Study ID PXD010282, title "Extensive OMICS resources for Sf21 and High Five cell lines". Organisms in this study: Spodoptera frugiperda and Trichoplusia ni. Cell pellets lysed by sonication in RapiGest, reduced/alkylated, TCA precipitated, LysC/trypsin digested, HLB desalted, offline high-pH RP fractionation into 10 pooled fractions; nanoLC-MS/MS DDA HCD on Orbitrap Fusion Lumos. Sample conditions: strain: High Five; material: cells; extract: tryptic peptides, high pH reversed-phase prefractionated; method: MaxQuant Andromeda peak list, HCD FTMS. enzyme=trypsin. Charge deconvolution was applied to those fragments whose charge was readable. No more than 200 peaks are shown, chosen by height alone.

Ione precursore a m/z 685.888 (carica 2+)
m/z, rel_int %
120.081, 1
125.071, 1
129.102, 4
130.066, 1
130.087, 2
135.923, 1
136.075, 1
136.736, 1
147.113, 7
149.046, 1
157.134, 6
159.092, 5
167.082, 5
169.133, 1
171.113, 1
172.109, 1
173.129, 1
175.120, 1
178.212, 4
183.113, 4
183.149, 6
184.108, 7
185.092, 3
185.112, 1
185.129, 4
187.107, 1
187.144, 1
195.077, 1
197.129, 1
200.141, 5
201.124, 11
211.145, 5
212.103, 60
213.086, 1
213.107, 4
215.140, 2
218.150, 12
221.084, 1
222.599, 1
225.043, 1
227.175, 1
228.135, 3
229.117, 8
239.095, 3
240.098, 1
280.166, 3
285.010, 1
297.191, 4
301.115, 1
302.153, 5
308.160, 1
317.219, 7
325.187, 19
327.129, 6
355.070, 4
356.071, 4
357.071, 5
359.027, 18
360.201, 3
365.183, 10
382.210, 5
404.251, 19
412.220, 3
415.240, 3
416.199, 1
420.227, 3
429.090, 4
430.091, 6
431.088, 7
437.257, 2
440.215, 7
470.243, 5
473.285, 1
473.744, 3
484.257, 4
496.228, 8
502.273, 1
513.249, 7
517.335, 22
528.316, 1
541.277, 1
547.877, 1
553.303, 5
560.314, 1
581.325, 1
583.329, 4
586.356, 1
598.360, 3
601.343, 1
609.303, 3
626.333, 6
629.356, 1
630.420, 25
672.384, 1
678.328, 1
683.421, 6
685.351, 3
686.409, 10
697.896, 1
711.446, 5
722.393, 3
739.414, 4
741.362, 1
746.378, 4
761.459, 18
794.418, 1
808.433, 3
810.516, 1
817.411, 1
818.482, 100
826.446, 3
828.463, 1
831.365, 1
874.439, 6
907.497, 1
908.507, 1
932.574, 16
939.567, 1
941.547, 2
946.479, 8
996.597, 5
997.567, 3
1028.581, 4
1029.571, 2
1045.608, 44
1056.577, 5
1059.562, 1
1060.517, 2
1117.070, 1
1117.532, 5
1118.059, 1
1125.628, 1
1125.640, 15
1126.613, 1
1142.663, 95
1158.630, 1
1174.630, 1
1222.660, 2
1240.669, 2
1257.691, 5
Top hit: LDPNLGMILSVAK
Certainty: low, 50%
Close rivals: IDPNLGMILSVAK (low, 50%)
I/L variants: identical fragment masses.
Neutral mass: 1369.761 Da
Matched peaks for the first candidate:
y1-H2O	129.10
y1-NH3	130.09
y1	147.11
LG internal	171.11
PN-CO internal	184.11
DP-CO internal	185.09
PN-CO internal+i	185.11
SV internal	187.11
y2-H2O	200.14
a2	201.12
PN internal	212.10
DP internal	213.09
PN internal+i	213.11
y2	218.15
IL internal	227.18
NL internal	228.14
b2	229.12
LGM internal	302.15
b3-H2O	308.16
y3	317.22
PNL internal	325.19
DPN internal	327.13
PNLG internal	382.21
y4	404.25
a4	412.22
LGMI internal	415.24
NLGM internal	416.20
b4	440.22
PNLGM internal	513.25
y5	517.34
b5	553.30
PNLGMI internal	626.33
y6	630.42
b7	741.36
y7	761.46
y8	818.48
y10-NH3	1028.58
y10	1045.61
y11-NH3	1125.63
y11	1142.66
y12-NH3	1240.67
y12	1257.69